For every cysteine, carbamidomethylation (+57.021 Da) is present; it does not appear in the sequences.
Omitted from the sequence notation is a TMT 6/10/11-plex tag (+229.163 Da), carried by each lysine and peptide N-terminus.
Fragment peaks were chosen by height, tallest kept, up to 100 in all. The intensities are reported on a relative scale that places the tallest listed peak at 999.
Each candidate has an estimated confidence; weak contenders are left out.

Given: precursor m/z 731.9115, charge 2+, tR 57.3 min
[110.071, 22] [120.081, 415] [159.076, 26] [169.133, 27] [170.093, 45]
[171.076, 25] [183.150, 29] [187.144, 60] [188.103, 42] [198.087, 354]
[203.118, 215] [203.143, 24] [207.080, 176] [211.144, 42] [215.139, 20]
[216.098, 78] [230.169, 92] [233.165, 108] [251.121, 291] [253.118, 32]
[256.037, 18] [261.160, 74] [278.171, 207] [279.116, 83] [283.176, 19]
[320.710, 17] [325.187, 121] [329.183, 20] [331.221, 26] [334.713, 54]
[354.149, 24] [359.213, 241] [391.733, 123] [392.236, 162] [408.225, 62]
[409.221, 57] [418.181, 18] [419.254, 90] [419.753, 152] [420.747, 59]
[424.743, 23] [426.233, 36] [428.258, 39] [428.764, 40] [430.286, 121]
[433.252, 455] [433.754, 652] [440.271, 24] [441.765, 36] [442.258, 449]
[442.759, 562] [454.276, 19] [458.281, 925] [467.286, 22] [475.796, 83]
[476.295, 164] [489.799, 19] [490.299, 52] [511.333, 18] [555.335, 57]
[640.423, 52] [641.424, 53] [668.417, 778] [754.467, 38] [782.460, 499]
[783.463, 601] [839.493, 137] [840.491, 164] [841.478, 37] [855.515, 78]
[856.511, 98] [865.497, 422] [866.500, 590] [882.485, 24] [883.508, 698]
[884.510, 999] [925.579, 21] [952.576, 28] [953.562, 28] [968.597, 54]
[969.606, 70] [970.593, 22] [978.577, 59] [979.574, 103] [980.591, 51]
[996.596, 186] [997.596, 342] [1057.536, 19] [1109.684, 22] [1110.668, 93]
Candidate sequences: {"EVPLNTIIFMG": "secure, 99%"}
Precursor error: -1.4 ppm
Share of listed intensity explained: 38%
Protein's organism: Homo sapiens
Neutral mass: 1461.808 Da
Cleavage: one end was not made by the enzyme
Peaks accounted for: 120.08 Imm-F; 207.08 y2; 230.17 tag ion; 325.19 internal PLN; 329.18 internal LNT; 331.22 a1; 354.15 y3; 359.21 b1; 426.23 internal PLNT; 430.29 a2; 440.27 b2-H2O; 458.28 b2; 555.34 b3; 640.42 a4; 668.42 b4; 754.47 a5; 782.46 b5; 855.52 a6; 865.50 b6-H2O; 883.51 b6; 968.60 a7; 978.58 b7-H2O; 979.57 b7-NH3; 996.60 b7; 1109.68 b8

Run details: Species of origin: Homo sapiens. Recorded for this sample: material: vitreous humor. Proteins were cut into peptides with trypsin. Setup: Orbitrap Exploris 480, HCD.